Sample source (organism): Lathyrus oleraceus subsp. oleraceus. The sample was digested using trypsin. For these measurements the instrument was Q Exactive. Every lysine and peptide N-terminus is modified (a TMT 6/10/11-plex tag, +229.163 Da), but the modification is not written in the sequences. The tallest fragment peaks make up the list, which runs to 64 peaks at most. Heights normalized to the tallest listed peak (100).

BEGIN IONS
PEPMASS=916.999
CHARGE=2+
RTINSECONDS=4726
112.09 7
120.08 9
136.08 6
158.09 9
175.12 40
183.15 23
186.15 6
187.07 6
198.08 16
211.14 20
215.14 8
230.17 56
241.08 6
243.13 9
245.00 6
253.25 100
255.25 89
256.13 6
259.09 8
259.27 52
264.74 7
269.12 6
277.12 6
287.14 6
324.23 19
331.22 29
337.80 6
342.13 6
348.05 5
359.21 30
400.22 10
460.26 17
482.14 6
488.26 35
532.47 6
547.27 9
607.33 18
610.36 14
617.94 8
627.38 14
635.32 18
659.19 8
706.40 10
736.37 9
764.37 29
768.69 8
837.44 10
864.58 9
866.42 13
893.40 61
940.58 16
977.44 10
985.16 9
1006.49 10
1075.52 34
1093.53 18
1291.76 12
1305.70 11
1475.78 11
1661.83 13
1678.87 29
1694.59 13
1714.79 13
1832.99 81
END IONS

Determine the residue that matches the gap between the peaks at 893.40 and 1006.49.
With a residue mass of 113.08, leucine or isoleucine (L/I) matches the gap of 113.09.

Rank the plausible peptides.
  EEFEELSLPILER (prob. 0.99)

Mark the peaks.
112.09 Imm-R-NH3; 120.08 Imm-F; 158.09 y1-NH3; 175.12 y1; 230.17 tag ion; 287.14 y2-NH3; 324.23 internal-LPI; 331.22 a1; 359.21 b1; 400.22 y3-NH3; 460.26 a2; 488.26 b2; 607.33 a3; 610.36 y5-NH3; 627.38 y5; 635.32 b3; 736.37 a4; 764.37 b4; 893.40 b5; 940.58 y8; 1006.49 b6; 1075.52 b7-H2O; 1093.53 b7; 1832.99 parent

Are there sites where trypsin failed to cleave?
Zero.